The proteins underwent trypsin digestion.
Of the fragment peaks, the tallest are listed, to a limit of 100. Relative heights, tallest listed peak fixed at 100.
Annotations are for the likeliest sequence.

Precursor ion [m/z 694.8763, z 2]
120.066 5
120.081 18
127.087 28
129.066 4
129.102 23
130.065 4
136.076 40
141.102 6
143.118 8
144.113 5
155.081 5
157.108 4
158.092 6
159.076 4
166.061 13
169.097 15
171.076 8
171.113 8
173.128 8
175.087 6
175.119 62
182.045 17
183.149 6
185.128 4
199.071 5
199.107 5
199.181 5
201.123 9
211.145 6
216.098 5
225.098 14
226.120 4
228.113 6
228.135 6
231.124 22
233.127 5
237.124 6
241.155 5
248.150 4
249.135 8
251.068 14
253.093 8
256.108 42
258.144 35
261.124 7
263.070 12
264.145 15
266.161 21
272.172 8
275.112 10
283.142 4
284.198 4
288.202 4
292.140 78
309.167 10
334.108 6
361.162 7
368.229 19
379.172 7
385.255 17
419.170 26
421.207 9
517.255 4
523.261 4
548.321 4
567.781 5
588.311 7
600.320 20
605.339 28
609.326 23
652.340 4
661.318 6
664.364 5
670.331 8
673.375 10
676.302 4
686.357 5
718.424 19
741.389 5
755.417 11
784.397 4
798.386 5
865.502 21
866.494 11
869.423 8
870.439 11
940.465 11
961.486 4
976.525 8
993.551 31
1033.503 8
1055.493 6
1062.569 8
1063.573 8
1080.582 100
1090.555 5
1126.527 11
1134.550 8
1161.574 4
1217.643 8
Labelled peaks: y1 = 175.119, y2 = 288.202, y3 = 385.255, y4 = 548.321, y5 = 605.339, y6 = 718.424, y8 = 993.551, y9 = 1080.582, y10 = 1217.643, y10^2+ = 609.326, b2 = 309.167, y1-H2O = 157.108, y1-NH3 = 158.092, y3-NH3 = 368.229, y5-NH3 = 588.311, y8-NH3 = 976.525, y9-H2O = 1062.569, y10-H2O^2+ = 600.320, b2-NH3 = 292.140, b3-NH3 = 379.172, a1 = 144.113, parent-NH3^2+ = 686.357, int IG-CO = 143.118, int IG = 171.113, int PI-CO = 183.149, int PI = 211.145, int SQ = 216.098, int HS = 225.098, int YP-CO = 233.127, int YP = 261.124, Imm-F = 120.081, Imm-Y = 136.076, y9-H2O isotope = 1063.573
Possible identities:
* K(carb)HSQFIGYPIR, low
* (carb)-KHSQFIGYPIR, low
The peaks do not settle the modification site.
Precursor neutral mass: 1387.738 Da